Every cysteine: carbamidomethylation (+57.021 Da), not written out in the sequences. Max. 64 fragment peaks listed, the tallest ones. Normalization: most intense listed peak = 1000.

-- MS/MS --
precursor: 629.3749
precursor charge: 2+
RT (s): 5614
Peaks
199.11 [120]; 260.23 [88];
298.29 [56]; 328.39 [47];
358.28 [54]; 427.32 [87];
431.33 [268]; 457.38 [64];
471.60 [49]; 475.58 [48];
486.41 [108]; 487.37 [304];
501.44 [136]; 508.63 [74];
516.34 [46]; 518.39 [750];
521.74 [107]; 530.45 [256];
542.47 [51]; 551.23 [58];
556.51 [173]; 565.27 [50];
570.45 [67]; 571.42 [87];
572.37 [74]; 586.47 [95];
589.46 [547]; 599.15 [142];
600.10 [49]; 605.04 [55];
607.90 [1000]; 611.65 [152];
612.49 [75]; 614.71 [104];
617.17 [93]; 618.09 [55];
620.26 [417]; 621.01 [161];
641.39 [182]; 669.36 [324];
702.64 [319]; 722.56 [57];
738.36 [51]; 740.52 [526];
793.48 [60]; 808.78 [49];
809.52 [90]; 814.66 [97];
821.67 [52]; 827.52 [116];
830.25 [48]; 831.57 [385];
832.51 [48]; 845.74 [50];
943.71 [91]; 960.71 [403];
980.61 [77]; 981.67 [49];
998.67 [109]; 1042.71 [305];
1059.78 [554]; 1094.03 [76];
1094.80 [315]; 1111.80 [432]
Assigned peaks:
b(2): 199.11
y(2): 260.23
b(3): 298.29
b(4): 427.32
y(3): 431.33
y(4)-NH3: 501.44
y(4): 518.39
y(9)(2+): 530.45
b(5) or b(10)(2+): 556.51
y(5): 589.46
prec-H2O(2+): 620.26
a(6): 641.39
b(6): 669.36
y(6): 702.64
b(7)-H2O: 722.56
b(7): 740.52
b(8)-H2O: 809.52
y(7)-NH3: 814.66
b(8): 827.52
y(7): 831.57
y(7)+i: 832.51
y(8)-NH3: 943.71
y(8): 960.71
b(9)-H2O: 980.61
b(9): 998.67
y(9): 1059.78
b(10): 1111.80
Proposed sequence: VVVEEIASK[Carbamyl]LK 90%
Chemical formula: C56H100N14O18
Calculated monoisotopic mass: 1256.7340 Da
Cleavages seen: 9 of 10
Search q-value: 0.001
Species: Bacillus subtilis
Order not shown by the fragments: none

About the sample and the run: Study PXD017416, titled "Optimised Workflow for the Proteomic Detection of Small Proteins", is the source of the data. In terms of species, the sample is from Bacillus subtilis subsp. subtilis str. 168. Recorded for this sample: strain: 168 trp+; material: cells; extract: Lys-C digest; method: LTQ Orbitrap Elite, CID. Precursors were fragmented using CID. Low-resolution MS/MS; allow 0.5 m/z on fragment masses.